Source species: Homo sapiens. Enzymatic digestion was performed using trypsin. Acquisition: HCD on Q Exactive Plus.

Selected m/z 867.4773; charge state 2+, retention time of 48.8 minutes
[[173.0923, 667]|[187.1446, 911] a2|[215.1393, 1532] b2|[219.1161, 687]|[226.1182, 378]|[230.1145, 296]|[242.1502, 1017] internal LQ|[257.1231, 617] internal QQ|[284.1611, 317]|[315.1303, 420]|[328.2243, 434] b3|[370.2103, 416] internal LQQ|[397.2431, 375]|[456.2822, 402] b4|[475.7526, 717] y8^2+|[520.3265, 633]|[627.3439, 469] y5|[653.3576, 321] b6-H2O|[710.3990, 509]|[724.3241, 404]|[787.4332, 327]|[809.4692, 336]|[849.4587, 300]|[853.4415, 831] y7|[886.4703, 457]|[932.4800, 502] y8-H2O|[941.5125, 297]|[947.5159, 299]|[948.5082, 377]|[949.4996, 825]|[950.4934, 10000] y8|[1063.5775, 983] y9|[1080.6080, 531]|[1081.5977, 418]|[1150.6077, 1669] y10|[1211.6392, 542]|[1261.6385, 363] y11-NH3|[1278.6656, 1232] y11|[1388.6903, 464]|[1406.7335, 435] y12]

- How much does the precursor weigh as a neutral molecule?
  Neutral mass = 2 × (m/z − 1.00728) = 1732.940 Da.

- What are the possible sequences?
  TLLQQSLPPESQQVR(+10.01) [near certain]

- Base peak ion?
  The ion y8 gives the peak at m/z 950.4934; it corresponds to the last 8 residues (PPESQQVR), charge 1+.

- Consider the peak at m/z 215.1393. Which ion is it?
  It is b2 at m/z 215.1393: the first 2 residues (TL), charge 1+.